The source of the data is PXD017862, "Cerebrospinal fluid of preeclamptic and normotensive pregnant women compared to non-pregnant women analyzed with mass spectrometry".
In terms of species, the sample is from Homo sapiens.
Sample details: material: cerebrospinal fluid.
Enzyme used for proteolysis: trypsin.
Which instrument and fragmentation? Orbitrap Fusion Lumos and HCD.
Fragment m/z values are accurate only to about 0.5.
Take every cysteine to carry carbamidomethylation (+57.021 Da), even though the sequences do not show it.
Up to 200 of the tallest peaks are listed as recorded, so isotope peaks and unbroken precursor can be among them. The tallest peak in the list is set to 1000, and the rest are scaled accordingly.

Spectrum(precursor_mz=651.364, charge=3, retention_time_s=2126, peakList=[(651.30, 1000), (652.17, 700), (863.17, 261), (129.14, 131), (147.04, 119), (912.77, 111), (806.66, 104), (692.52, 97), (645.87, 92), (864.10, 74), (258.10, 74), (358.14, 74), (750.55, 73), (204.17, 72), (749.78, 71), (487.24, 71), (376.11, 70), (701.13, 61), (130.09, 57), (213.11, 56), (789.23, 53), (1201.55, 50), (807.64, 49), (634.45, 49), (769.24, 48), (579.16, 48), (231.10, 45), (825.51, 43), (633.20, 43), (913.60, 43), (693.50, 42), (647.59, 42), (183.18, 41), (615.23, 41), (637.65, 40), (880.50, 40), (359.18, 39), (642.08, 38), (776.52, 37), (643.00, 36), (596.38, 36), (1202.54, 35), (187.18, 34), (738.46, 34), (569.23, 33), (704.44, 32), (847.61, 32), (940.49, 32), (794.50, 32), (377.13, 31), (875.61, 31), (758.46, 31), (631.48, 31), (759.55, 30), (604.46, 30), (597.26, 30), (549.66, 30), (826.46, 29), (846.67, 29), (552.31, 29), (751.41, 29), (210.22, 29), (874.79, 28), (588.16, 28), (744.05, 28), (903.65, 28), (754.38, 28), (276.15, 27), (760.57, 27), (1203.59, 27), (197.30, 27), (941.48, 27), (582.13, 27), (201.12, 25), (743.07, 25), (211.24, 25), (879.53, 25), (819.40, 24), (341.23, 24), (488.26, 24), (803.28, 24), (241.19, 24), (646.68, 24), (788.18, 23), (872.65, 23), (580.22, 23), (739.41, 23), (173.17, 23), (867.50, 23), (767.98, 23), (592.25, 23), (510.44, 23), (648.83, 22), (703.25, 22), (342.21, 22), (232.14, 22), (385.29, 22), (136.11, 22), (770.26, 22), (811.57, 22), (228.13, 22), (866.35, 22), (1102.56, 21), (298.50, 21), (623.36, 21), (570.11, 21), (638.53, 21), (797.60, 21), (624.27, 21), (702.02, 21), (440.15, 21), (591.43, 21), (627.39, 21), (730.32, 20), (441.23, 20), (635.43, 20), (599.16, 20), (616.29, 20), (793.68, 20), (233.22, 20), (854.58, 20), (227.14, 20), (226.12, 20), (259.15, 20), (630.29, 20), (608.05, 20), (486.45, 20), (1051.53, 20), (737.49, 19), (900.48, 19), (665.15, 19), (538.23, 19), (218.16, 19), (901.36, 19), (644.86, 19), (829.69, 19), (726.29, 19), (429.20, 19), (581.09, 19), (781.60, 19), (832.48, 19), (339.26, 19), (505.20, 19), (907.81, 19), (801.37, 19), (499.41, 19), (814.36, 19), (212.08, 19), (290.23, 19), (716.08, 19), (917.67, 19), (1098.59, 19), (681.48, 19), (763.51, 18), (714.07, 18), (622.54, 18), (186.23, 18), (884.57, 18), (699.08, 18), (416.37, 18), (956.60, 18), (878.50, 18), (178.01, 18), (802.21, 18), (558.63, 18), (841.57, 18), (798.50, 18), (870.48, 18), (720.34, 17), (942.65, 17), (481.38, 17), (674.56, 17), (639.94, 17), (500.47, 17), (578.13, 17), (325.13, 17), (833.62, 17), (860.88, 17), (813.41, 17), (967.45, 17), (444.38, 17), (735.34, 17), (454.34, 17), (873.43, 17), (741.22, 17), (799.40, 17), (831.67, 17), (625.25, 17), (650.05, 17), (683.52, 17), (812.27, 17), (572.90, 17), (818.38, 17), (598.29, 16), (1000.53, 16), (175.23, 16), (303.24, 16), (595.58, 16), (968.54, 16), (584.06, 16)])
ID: KVLLDGVQ[+0.9840]NPRAEDLVGK
Estimated probability: 0.90
Other contenders: none close
Molecular formula: C85H146N24O28; Calculated monoisotopic mass: 1951.0738 Da; Bond coverage: 10 of 17; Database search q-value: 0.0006; Observed mass: 1951.070 Da
Assigned peaks: 129.14 (y(1)-H2O), 147.04 (y(1)), 204.17 (y(2)), 228.13 (b(2)), 303.24 (y(3)), 341.23 (b(3)), 416.37 (y(4)), 454.34 (b(4)), 569.23 (b(5)), 692.52 (y(13)(2+)), 769.24 (b(14)(2+)), 806.66 (y(15)(2+)), 825.51 (b(15)(2+)), 863.17 (y(16)(2+)), 912.77 (y(17)(2+)), 1098.59 (y(10))